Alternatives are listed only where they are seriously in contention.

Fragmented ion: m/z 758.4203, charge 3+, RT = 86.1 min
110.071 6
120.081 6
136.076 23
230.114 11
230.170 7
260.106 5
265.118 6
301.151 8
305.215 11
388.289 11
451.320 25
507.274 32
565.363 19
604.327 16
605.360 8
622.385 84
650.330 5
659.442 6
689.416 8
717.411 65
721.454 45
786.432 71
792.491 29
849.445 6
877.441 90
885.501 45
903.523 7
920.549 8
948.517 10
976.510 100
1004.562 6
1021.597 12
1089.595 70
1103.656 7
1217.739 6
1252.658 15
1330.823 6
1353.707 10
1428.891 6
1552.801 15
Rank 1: (tmtpro)-SDPIC(cam)VLYTQAVGNK(tmtpro)
Match probability: 0.99
Formula: C88[13C]14H167N21[15N]4O30S | Calculated mass: 2272.2382 Da | Precursor mass error: +0.4 ppm | Explained intensity: 80% | Cleavages seen: 13 of 14 | Source protein: Copine-8 (Cpne8, B5DEX3) | Location: 57-71 | Species: Rattus norvegicus | Observed mass: 2272.239 Da | Stretches of unproven order: S1-D2
Interpreted peaks: 451.320 = y1; 565.363 = y2; 622.385 = y3; 721.454 = y4; 792.491 = y5; 920.549 = y6; 1021.597 = y7; 507.274 = b2; 604.327 = b3; 717.411 = b4; 877.441 = b5; 976.510 = b6; 1089.595 = b7; 1252.658 = b8; 1353.707 = b9; 1552.801 = b11; 605.360 = y3-NH3; 903.523 = y6-NH3; 1004.562 = y7-NH3; 689.416 = a4; 849.445 = a5; 948.517 = a6; 230.114 = internal TQ; 260.106 = internal C(cam)V; 265.118 = internal YT; 301.151 = internal TQA; 136.076 = imm. Y; 305.215 = intact tag

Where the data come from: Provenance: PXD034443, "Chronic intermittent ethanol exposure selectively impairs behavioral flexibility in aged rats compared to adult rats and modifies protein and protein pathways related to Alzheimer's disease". The sample comes from Rattus norvegicus. Recorded for this sample: material: hippocampus; time: young adult (8 weeks old at start); tmt mix: ethanol gavage and water gavage rats; fraction: 11. The peptides come from proteins digested with trypsin. Source instrument: Q Exactive HF.